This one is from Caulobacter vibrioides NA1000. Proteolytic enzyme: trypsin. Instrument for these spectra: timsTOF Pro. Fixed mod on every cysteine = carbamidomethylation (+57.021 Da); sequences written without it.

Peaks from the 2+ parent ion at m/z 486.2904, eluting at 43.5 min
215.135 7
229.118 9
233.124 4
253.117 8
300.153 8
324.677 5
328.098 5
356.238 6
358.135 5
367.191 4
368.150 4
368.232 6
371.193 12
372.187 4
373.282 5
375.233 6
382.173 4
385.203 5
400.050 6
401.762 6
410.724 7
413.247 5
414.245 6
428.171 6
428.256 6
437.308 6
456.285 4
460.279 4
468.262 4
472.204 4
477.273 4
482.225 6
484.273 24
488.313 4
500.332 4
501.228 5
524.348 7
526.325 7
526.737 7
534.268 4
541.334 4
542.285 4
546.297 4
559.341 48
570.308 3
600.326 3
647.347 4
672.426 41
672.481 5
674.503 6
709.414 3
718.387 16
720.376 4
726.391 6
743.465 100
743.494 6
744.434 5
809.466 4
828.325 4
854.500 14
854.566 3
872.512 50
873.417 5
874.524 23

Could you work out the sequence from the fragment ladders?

Precursor m/z = 486.2904, charge = 2+, neutral mass = 970.566 Da.

y-ion series, C-terminus onward, starting at 19.018 (water plus a proton):
y? 373.282: +354.264 = unidentified residues
y? 488.313: +115.031 = D
y? 559.341: +71.028 = A
y? 672.426: +113.085 = L/I
y? 743.465: +71.039 = A
y? 872.512: +129.047 = E
Last y ion to MH+: 99.06 = V

b series, N-terminal residue first, counted from a proton (1.007):
b2 229.118: +228.111 = a gap that could be D + L/I, or E + V, or M + P
b3 300.153: +71.035 = A
b4 413.247: +113.094 = L/I
b5 484.273: +71.026 = A

From these steps alone: VEALAD<354.264>. Read L as L or I.

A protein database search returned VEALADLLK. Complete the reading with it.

The gap of 354.264 is LLK, calculated 354.263.
Its calculated mass is 970.570 Da, and the precursor gives 970.566.

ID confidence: 99%
Fragment ions:
373.282 y(3)
488.313 y(4)
559.341 y(5)
672.426 y(6)
743.465 y(7)
872.512 y(8)
229.118 b(2)
300.153 b(3)
413.247 b(4)
484.273 b(5)
541.334 y(5)-18
854.500 y(8)-18
371.193 internal-ALAD